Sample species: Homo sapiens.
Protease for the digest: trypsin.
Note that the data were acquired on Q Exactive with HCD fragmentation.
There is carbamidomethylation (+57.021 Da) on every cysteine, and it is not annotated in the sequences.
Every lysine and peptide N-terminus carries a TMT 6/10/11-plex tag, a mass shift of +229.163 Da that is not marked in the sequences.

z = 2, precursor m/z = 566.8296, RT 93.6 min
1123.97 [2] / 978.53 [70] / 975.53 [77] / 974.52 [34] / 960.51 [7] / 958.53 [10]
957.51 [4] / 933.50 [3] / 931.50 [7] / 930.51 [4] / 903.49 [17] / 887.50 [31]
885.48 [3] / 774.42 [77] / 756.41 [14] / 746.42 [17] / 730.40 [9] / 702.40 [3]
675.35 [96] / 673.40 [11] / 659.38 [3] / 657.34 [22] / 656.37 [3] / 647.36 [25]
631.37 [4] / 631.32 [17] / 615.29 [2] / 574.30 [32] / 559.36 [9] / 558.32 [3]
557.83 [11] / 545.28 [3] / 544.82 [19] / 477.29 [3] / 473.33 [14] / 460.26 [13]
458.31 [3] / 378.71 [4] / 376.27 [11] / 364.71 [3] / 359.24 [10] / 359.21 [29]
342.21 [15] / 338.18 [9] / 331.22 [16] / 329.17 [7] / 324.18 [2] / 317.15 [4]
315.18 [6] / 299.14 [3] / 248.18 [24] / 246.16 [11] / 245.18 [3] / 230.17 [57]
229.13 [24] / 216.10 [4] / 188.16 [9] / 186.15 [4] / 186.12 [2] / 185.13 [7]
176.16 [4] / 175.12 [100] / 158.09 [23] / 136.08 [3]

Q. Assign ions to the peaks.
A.
  175.12 y1
  246.16 y2
  359.24 y3
  458.31 y4
  559.36 y5
  673.40 y6
  359.21 b1
  460.26 b2
  574.30 b3
  675.35 b4
  774.42 b5
  887.50 b6
  958.53 b7
  158.09 y1-NH3
  229.13 y2-NH3
  342.21 y3-NH3
  656.37 y6-NH3
  657.34 b4-H2O
  756.41 b5-H2O
  331.22 a1
  647.36 a4
  746.42 a5
  557.83 precursor-H2O++
  558.32 precursor-NH3++
  185.13 int(LA)
  216.10 int(TN)
  299.14 int(TNT-H2O)
  317.15 int(TNT)
  230.17 cleaved tag

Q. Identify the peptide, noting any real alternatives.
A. ETNTVLAR - 99%